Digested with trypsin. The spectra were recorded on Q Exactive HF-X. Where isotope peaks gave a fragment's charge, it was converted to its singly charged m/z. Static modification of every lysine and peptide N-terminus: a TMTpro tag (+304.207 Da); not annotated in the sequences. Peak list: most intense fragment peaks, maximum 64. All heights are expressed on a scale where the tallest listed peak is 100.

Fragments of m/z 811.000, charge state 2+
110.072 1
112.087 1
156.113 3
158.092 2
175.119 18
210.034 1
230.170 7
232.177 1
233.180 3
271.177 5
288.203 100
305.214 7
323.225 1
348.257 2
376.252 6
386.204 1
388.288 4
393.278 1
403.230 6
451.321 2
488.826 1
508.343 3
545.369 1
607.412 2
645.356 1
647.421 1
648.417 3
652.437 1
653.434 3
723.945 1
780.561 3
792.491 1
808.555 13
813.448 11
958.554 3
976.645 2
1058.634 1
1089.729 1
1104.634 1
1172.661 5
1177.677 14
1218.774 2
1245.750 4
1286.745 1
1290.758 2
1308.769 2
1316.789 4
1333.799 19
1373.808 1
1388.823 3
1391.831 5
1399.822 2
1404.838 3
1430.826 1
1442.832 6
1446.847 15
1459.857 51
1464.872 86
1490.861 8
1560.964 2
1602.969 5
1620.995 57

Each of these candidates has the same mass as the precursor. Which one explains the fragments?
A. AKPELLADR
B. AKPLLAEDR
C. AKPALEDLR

C, sequence AKPALEDLR. The b and y ion matches total 6 for A, 6 for B and 15 for C.

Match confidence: 0.99
Ion assignments:
175.119 → y1
288.203 → y2
403.230 → y3
645.356 → y5
813.448 → y7
1245.750 → y8
376.252 → b1
808.555 → b2
976.645 → b4
488.826 → b4++
1089.729 → b5
545.369 → b5++
1218.774 → b6
1333.799 → b7
723.945 → b8++
158.092 → y1-NH3
271.177 → y2-NH3
386.204 → y3-NH3
348.257 → a1
780.561 → a2
1620.995 → p
112.087 → imm R-NH3
305.214 → intact tag